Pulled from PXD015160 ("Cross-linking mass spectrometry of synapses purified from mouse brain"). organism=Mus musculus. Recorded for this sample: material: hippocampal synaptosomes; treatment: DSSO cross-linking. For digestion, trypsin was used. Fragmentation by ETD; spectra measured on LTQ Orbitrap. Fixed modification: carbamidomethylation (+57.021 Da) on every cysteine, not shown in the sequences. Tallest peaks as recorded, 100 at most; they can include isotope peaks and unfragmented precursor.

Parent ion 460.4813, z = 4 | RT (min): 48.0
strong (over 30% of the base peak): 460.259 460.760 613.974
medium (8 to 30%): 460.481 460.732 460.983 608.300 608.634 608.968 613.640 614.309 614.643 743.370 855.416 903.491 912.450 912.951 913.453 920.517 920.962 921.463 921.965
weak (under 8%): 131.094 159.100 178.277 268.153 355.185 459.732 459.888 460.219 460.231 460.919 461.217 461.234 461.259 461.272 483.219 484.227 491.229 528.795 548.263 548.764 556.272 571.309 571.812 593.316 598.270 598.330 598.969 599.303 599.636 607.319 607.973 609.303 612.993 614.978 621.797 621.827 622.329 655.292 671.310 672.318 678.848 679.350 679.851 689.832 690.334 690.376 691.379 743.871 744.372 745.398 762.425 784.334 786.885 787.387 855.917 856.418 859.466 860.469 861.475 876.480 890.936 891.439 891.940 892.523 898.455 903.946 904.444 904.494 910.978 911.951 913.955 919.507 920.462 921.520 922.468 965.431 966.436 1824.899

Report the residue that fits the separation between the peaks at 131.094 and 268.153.
A residue mass of 137.059, that of histidine (H), matches the observed gap of 137.059.

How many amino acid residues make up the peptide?
Length: 16 residues.

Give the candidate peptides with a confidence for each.
ERPPTFLTPEGNESHK (99%)

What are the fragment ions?
671.310 [y6] | 131.094 [z1] | 268.153 [z2] | 355.185 [z3] | 484.227 [z4] | 655.292 [z6] | 784.334 [z7] | 548.263 [z10++] | 621.797 [z11++] | 745.398 [c6] | 528.795 [c9++] | 593.316 [c10++] | 621.827 [c11++] | 678.848 [c12++] | 743.370 [c13++] | 786.885 [c14++] | 855.416 [c15++] | 460.481 [prec++++] | 613.640 [prec+++] | 460.732 [prec++++ M+1] | 460.983 [prec++++ M+2] | 461.234 [prec++++ M+3] | 548.764 [z10++ M+1] | 622.329 [c11++ M+1] | 672.318 [y6 M+1] | 679.350 [c12++ M+1] | 679.851 [c12++ M+2] | 743.871 [c13++ M+1] | 744.372 [c13++ M+2] | 787.387 [c14++ M+1] | 855.917 [c15++ M+1] | 856.418 [c15++ M+2]